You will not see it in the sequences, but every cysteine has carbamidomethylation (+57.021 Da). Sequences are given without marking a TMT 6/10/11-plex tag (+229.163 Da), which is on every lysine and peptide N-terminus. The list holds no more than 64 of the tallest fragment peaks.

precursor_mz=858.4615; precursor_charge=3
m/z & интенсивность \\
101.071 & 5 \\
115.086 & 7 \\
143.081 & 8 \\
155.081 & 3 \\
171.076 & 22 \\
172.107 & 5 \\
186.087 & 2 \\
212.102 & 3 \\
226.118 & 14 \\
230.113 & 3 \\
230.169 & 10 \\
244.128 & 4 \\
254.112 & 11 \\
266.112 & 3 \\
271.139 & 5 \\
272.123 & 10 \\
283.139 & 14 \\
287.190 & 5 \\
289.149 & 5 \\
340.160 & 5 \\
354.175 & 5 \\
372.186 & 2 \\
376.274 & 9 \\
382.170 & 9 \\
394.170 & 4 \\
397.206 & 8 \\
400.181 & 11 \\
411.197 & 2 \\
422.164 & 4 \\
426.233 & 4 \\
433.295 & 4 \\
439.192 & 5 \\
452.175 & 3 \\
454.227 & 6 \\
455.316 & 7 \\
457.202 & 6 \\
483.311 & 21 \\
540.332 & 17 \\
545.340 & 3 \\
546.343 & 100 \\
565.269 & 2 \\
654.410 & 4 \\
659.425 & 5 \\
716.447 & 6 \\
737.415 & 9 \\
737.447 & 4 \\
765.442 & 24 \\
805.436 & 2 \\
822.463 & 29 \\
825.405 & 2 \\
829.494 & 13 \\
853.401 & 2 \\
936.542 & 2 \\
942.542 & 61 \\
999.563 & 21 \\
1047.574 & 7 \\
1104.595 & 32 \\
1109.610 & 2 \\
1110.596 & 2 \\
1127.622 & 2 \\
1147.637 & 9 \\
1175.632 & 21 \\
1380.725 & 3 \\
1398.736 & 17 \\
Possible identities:
* GPVGPQGPQGAP[+15.9949]GTQGP[+15.9949]P[+15.9949]GLP[+15.9949]GK (confidence 70%)
* anything else (confidence 30%)
Assignments: 101.07 = Imm-Q | 143.08 = internal-P[+15.9949]G-CO | 155.08 = internal-GP | 171.08 = internal-P[+15.9949]G | 186.09 = internal-QG | 212.10 = internal-TQ-H2O | 226.12 = internal-PQ | 230.11 = internal-TQ | 230.17 = tag ion | 254.11 = internal-P[+15.9949]GT-H2O | 272.12 = internal-P[+15.9949]GT | 283.14 = internal-GPQ | 287.19 = b1 | 340.16 = internal-GPQG | 354.18 = internal-PQGA | 376.27 = y1 | 397.21 = internal-P[+15.9949]P[+15.9949]GL | 400.18 = internal-P[+15.9949]GTQ | 411.20 = internal-QGPQ | 433.30 = y2 | 454.23 = internal-P[+15.9949]GLP[+15.9949]G | 455.32 = a3 | 457.20 = internal-P[+15.9949]GTQG | 483.31 = b3 | 540.33 = b4 | 546.34 = y3 | 565.27 = internal-PQGPQG | 659.43 = y4 | 716.45 = y5 | 737.45 = a6 | 765.44 = b6 | 805.44 = b7-NH3 | 822.46 = b7 | 829.49 = y6 | 942.54 = y7 | 999.56 = y8 | 1047.57 = b9 | 1104.60 = b10 | 1110.60 = y9-NH3 | 1127.62 = y9 | 1147.64 = a11 | 1175.63 = b11 | 1380.73 = y12-H2O | 1398.74 = y12

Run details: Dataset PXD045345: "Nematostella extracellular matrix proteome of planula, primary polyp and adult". organism=Nematostella vectensis. Peptides were generated by digestion with trypsin. The instrument in this experiment was Q Exactive.